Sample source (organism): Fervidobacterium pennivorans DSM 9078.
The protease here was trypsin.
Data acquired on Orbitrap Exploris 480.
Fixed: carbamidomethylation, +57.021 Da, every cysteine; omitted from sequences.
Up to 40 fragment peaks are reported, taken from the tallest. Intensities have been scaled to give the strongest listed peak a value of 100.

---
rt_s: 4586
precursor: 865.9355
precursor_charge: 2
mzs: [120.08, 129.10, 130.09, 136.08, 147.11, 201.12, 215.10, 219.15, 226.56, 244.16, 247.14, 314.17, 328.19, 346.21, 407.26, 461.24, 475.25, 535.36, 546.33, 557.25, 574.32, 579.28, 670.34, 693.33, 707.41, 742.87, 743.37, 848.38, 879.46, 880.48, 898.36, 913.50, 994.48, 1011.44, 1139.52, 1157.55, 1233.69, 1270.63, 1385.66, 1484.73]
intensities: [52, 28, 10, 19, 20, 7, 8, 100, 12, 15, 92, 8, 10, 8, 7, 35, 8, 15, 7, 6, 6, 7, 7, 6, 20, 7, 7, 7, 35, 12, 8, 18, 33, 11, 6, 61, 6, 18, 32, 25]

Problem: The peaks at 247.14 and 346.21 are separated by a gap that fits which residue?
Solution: Peak-to-peak difference 99.07; matches valine (V), residue mass 99.07.

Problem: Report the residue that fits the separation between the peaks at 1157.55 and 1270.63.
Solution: That is a gap of 113.08, so it matches leucine or isoleucine (L/I) (residue mass 113.08).

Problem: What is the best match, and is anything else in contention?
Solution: FVVDIYDGDGDKFLK (very high, 99%)

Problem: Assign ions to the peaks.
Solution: 219.15 is a2, 247.14 is b2, 1157.55 is y10, 120.08 is imm F, 879.46 is y8, 461.24 is b4, 994.48 is y9, 1385.66 is y12, 129.10 is y1-H2O, 1484.73 is y13, 147.11 is y1, 707.41 is y6, 136.08 is imm Y, 1270.63 is y11, 535.36 is y4, 328.19 is internal VDI, 130.09 is y1-NH3, 314.17 is internal VVD, 346.21 is b3, 215.10 is internal VD, 743.37 is y13++ 13C, 407.26 is y3, 546.33 is a5, 742.87 is y13++, 579.28 is y10++, 693.33 is y12++, 574.32 is b5

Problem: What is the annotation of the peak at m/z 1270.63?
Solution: That peak, m/z 1270.63, is y11: the last 11 residues (IYDGDGDKFLK), charge 1+.